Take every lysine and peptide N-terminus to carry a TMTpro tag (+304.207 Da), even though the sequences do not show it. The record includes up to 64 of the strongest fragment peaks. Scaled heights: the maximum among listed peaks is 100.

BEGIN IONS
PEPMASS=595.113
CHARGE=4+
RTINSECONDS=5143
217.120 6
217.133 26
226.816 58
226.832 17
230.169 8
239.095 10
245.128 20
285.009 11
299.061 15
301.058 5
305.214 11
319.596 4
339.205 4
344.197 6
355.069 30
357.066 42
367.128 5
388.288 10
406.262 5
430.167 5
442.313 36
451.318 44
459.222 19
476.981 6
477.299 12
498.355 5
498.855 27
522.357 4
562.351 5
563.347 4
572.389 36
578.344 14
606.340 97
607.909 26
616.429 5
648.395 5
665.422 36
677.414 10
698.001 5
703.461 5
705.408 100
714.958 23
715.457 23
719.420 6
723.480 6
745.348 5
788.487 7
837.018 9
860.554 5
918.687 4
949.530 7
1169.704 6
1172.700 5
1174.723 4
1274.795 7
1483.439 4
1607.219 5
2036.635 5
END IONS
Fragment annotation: PF-28 internal at 217.13; PF internal at 245.13; whole tag at 305.21; VPF internal at 344.20; b1 at 406.26; y2(2+) at 442.31; y1 at 451.32; PFVD internal at 459.22; b2 at 477.30; y3(2+) at 498.86; y4(2+) at 572.39; a3 at 578.34; b3 at 606.34; y5(2+) at 607.91; y6(2+) at 665.42; a4 at 677.41; b4 at 705.41; y7(2+) at 714.96; y7(2+) M+1 at 715.46; y8(2+) at 788.49; y9(2+) at 837.02; b6 at 949.53
Top candidate: TAEVPFVDAFIKK
Confidence: confident, 99%
Molecular formula: C94[13C]21H184N18[15N]6O28; Monoisotopic mass: 2376.4239 Da; Bonds covered: 12 of 12; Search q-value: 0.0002; Protein match: Ribosome maturation factor RimM (rimM, Q6ML96); Taxon: Bdellovibrio bacteriovorus; Precursor neutral mass: 2376.423 Da

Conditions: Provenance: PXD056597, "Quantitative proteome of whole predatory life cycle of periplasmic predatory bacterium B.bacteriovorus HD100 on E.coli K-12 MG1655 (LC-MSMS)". Sample source (organism): Bdellovibrio bacteriovorus HD100. Experimental condition: strain: HD100 and K-12 MG1655; material: cell pellet; genotype: wild type; medium: Ca/HEPES buffer. The protease here was trypsin. Instrument of acquisition: Orbitrap Fusion Lumos.